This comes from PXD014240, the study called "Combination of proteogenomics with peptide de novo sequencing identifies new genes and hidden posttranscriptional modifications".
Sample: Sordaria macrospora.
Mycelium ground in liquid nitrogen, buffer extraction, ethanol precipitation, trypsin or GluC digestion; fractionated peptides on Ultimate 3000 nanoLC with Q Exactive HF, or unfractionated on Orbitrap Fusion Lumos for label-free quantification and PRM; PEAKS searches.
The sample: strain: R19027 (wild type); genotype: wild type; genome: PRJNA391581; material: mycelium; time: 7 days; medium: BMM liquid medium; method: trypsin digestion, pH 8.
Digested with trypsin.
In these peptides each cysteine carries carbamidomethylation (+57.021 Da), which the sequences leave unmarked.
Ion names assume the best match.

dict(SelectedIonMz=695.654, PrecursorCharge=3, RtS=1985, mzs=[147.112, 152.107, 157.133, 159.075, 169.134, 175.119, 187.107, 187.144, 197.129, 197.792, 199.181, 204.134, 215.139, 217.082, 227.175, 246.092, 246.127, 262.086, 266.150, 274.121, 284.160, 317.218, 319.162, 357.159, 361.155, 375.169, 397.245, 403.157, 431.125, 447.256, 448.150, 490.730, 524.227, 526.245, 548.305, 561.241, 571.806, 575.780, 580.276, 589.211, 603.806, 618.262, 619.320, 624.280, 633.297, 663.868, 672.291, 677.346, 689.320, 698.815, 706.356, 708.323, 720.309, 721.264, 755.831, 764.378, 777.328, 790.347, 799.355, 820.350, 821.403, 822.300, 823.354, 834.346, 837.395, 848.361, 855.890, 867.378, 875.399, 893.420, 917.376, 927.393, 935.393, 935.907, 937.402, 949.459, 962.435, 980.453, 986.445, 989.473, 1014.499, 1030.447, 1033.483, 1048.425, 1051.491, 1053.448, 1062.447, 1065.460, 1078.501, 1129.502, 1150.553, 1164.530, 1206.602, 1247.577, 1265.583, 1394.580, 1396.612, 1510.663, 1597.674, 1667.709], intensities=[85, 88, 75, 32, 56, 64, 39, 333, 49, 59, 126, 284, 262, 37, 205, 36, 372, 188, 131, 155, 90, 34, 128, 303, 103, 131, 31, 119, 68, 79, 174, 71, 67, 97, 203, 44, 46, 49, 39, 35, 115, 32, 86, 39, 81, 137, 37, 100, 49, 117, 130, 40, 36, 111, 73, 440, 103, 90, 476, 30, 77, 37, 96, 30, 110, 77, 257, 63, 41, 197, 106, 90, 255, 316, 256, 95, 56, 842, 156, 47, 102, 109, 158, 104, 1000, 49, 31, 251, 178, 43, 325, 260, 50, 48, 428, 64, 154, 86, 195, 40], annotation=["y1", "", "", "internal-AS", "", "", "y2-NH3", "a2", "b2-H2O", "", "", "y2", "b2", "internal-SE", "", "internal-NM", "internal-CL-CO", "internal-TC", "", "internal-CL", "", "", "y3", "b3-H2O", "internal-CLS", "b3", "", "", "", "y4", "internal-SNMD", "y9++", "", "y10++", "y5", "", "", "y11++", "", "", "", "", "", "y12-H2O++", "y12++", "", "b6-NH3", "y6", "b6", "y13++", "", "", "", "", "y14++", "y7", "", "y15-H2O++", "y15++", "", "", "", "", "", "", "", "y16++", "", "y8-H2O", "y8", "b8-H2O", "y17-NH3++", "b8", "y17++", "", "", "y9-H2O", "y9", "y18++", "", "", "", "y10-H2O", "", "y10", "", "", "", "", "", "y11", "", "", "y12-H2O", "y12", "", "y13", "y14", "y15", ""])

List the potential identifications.
LTCLSNMDVASESETKDGK [firm]
Likely co-fragmented peptide: ALKEQLEM[Oxidation]DGLK, 2+, precursor 695.87. Ions: 317.218 [y3], 708.323 [y6], 821.403 [y7], 949.459 [y8], 1078.501 [y9], 1206.602 [y10]